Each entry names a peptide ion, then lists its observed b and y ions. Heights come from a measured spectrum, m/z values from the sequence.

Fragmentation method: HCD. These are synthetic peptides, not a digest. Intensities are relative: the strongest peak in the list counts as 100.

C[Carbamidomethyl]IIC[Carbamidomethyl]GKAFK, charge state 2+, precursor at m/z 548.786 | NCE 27
147.113 / 100.0 [y1];
274.122 / 26.1 [b2];
294.181 / 9.2 [y2];
550.335 / 9.6 [y5];
710.365 / 30.8 [y6];
823.449 / 60.7 [y7];
950.459 / 17.6 [b8]

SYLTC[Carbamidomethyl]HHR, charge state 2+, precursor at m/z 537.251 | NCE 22
175.119 / 24.9 [y1];
251.103 / 49.6 [b2];
312.178 / 28.6 [y2];
355.661 / 24.6 [y5 2+];
364.187 / 19.1 [b3];
412.203 / 100.0 [y6 2+];
449.237 / 8.5 [y3];
493.735 / 7.4 [y7 2+];
609.267 / 32.1 [y4];
710.315 / 68.2 [y5];
762.324 / 20.5 [b6];
823.399 / 46.2 [y6];
899.383 / 20.2 [b7]

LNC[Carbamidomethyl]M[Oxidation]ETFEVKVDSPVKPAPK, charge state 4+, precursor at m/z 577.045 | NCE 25
147.113 / 6.0 [y1];
228.134 / 20.2 [b2];
244.166 / 4.5 [y2];
368.739 / 3.8 [y7 2+];
388.165 / 4.5 [b3];
412.255 / 24.7 [y4];
422.259 / 14.5 [y12 3+];
519.303 / 4.1 [y10 2+];
540.350 / 2.9 [y5];
547.979 / 6.0 [y15 3+];
583.351 / 8.1 [y11 2+];
590.993 / 8.9 [y16 3+];
632.885 / 2.6 [y12 2+];
640.005 / 12.4 [y17 3+];
688.004 / 9.9 [b18 3+];
693.348 / 100.0 [y18 3+];
697.406 / 4.5 [y13 2+];
720.355 / 4.8 [b19 3+];
731.362 / 33.4 [y19 3+];
736.472 / 3.2 [y7];
741.834 / 5.5 [b12 2+];
770.940 / 8.9 [y14 2+];
785.350 / 3.1 [b13 2+];
821.464 / 7.1 [y15 2+];
885.985 / 2.4 [y16 2+];
938.531 / 2.4 [y9]